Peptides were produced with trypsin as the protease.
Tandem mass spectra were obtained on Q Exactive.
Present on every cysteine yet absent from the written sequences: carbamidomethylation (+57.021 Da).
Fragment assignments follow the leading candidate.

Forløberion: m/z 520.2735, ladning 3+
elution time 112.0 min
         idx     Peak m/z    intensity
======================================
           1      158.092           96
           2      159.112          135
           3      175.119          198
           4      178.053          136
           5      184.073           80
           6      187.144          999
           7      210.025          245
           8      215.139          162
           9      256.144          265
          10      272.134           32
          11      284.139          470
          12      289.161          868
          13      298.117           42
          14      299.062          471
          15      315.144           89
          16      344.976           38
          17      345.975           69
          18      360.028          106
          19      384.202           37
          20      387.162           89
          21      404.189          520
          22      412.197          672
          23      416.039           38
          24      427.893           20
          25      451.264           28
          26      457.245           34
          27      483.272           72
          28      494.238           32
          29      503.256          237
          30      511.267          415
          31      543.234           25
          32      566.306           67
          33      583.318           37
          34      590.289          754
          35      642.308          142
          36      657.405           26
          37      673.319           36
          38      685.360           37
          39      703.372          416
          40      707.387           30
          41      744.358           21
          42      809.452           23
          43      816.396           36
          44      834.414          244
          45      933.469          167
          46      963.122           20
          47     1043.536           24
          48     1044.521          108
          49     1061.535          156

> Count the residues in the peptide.
Peptide length = 14 residues.

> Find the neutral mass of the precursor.
Multiplying (m/z − 1.00728) by 3 gives a neutral mass of 1557.799 Da.

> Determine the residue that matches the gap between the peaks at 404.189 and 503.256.
A difference of 99.067 is observed; it matches valine (V), residue mass 99.068.

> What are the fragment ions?
175.119 y1 +R | 289.161 y3 +GG | 404.189 y4 +D | 503.256 y5 +V | 590.289 y6 +S | 703.372 y7 +L | 834.414 y8 +M | 1061.535 y10 +QV | 215.139 b2 +TI | 158.092 y1-NH3 | 272.134 y3-NH3 | 387.162 y4-NH3 | 685.360 y7-H2O | 816.396 y8-H2O | 1043.536 y10-H2O | 1044.521 y10-NH3 | 707.387 b6-H2O | 187.144 a2 | 256.144 PW-CO internal | 284.139 PW internal | 315.144 WQ internal | 412.197 PWQ internal | 511.267 PWQV internal | 642.308 PWQVM internal

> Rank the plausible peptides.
{"TIPWQVMLSVDGGR": "99%"}

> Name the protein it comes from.
complement subcomponent C1r (c1r, A0ABM3DC40), residues 467 to 480.